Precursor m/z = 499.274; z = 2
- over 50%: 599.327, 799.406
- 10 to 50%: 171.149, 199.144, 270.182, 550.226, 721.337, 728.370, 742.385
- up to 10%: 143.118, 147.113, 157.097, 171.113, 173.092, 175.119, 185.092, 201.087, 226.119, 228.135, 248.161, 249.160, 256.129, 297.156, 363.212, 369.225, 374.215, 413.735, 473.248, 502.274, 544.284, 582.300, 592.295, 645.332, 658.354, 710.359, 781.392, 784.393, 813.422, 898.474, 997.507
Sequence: VVAEPQAQR - 99%
Mods: none
Theoretical neutral mass: 996.5352 Da
Intensity explained: 76%
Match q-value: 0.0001
From protein: La-related protein 4B (Larp4b, Q6A0A2)
Order taken from the database: A7-Q8
Fragment matches:
| m/z | ion |
|---|---|
| 143.118 | int. VA-CO |
| 171.113 | int. VA |
| 171.149 | a(2) |
| 173.092 | int. AE-CO |
| 175.119 | y(1) |
| 199.144 | b(2) |
| 201.087 | int. AE |
| 226.119 | int. PQ |
| 270.182 | b(3) |
| 297.156 | int. PQA |
| 374.215 | y(3) |
| 502.274 | y(4) |
| 582.300 | y(5)-NH3 |
| 599.327 | y(5) |
| 710.359 | y(6)-H2O |
| 728.370 | y(6) |
| 781.392 | y(7)-H2O |
| 799.406 | y(7) |
| 898.474 | y(8) |

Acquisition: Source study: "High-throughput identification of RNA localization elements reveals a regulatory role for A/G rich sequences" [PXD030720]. The sample under study is from Mus musculus. Sample conditions: material: RNA pull-down eluate from differentiated neuronal cell lysate; extract: desthiobiotinylated RNA affinity purification. The protease here was trypsin. Instrument of acquisition: Q Exactive HF. Fragment peaks have been charge-reduced to 1+ wherever their charge could be determined.